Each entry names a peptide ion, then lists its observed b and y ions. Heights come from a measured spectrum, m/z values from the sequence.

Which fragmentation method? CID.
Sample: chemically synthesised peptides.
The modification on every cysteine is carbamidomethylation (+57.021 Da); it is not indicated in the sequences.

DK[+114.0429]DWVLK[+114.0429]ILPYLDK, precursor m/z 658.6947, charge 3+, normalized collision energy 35
262.140 : 2% y2
318.174 : 1% y5++
358.172 : 4% b2
374.716 : 2% y6++
375.224 : 2% y3
473.199 : 6% b3
538.287 : 2% y4
552.327 : 39% y8++
557.288 : 25% b7++
608.869 : 25% y9++
613.830 : 36% b8++
635.340 : 100% y5
670.372 : 16% b9++
748.424 : 42% y6
751.443 : 8% y11++
758.347 : 21% b5
800.430 : 2% b11++
808.956 : 5% y12++
856.972 : 2% b12++
861.508 : 34% y7
871.431 : 25% b6
914.486 : 2% b13++
930.025 : 4% y13++
1103.646 : 2% y8
1113.569 : 3% b7
1226.653 : 2% b8

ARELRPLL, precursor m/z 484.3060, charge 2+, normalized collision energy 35
228.146 : 31% b2
245.186 : 8% y2
313.690 : 92% b5++
342.239 : 46% y3
357.188 : 54% b3
362.217 : 23% b6++
418.759 : 62% b7++
448.787 : 15% y7++
470.272 : 31% b4
498.340 : 31% y4
611.424 : 100% y5
626.373 : 31% b5
723.426 : 15% b6
740.466 : 100% y6

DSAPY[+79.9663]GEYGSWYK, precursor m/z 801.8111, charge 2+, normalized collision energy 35
496.255 : 2% y3
583.287 : 1% y4
640.309 : 2% y5
665.263 : 100% y10++
700.782 : 16% y11++
744.298 : 3% y12++
963.313 : 1% b8
989.436 : 2% y8
1020.335 : 1% b9
1329.519 : 5% y10

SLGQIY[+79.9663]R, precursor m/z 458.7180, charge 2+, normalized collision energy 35
175.119 : 2% y1
201.123 : 27% b2
258.145 : 5% b3
330.149 : 2% y4++
358.660 : 17% y5++
386.203 : 11% b4
415.202 : 6% y6++
418.149 : 23% y2
499.287 : 8% b5
531.233 : 35% y3
659.291 : 4% y4
716.313 : 100% y5
742.317 : 2% b6